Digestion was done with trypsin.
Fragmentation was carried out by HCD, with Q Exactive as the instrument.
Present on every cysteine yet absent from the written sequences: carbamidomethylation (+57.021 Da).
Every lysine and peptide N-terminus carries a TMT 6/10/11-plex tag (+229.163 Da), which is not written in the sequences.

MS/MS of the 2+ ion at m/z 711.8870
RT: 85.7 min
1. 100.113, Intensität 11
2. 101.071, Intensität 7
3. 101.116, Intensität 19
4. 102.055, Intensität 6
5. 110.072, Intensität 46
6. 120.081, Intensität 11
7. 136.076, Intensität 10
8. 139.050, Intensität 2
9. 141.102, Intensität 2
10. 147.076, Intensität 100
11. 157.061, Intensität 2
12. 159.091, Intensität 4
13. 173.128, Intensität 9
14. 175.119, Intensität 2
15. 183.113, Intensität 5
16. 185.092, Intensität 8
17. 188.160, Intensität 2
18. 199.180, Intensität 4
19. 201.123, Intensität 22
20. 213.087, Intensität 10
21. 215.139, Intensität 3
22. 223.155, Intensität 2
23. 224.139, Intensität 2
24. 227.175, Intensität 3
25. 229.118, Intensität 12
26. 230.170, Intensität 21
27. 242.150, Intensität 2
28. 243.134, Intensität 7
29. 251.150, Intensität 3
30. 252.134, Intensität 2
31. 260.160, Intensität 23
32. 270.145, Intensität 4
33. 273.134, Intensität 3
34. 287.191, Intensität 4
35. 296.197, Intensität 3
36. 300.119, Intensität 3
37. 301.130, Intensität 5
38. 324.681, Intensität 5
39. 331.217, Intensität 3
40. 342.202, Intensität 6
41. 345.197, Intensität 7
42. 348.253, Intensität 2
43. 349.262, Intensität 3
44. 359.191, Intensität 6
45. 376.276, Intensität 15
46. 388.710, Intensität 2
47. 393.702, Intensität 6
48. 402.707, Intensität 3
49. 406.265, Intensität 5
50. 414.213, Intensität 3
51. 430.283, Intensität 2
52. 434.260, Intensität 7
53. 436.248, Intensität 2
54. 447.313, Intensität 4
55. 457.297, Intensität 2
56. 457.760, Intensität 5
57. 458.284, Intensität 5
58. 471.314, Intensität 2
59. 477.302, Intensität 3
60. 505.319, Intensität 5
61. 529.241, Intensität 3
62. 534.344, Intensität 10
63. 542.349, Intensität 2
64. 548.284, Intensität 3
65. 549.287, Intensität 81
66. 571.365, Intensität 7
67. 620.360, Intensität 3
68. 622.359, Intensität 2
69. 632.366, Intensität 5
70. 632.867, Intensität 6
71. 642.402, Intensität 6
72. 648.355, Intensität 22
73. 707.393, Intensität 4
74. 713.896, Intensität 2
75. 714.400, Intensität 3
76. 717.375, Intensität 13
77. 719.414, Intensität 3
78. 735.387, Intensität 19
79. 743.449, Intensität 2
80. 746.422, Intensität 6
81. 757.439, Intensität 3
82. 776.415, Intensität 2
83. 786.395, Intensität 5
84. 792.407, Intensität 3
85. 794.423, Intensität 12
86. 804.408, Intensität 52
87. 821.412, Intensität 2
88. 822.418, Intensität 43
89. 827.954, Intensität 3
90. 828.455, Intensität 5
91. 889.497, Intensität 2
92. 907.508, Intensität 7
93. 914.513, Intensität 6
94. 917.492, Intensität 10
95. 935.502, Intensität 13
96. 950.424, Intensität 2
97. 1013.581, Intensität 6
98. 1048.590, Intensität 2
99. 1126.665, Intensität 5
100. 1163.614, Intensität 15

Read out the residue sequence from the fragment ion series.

The precursor's neutral mass is 1421.759 Da, given m/z 711.8870 and charge 2+.

b series, reading in from the N-terminus, initial value a proton (1.007):
b1 287.191: +286.184 = G with the terminal +229.16
b2 434.260: +147.069 = F
b3 549.287: +115.027 = D
b4 648.355: +99.068 = V
b5 735.387: +87.032 = S
b6 822.418: +87.031 = S
b7 935.502: +113.084 = L/I
b8 1048.590: +113.088 = L/I
b9 1163.614: +115.024 = D
Last b ion to whole peptide (MH+, less water): 241.14 = a gap that could be L/I + Q

That gives GFDVSSLLD[gap 241.14]; these steps do not settle the rest. Read L as L or I.

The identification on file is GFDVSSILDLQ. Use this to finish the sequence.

The gap of 241.14 is LQ, calculated 241.143.
Its calculated mass is 1421.761 Da, and the precursor gives 1421.759.

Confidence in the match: near certain
Peak assignments:
  147.076 y1 +Q
  260.160 y2 +L
  287.191 b1 +G
  434.260 b2 +F
  549.287 b3 +D
  648.355 b4 +V
  735.387 b5 +S
  822.418 b6 +S
  935.502 b7 +I
  1048.590 b8 +L
  1163.614 b9 +D
  242.150 y2-18
  243.134 y2-17
  717.375 b5-18
  804.408 b6-18
  917.492 b7-18
  406.265 a2
  620.360 a4
  707.393 a5
  794.423 a6
  907.508 a7
  173.128 int. SI-28
  183.113 int. SI-18
  199.180 int. IL-28
  201.123 int. SI
  227.175 int. IL
  229.118 int. LD
  342.202 int. ILD
  101.071 Q immonium
  120.081 F immonium
  230.170 intact tag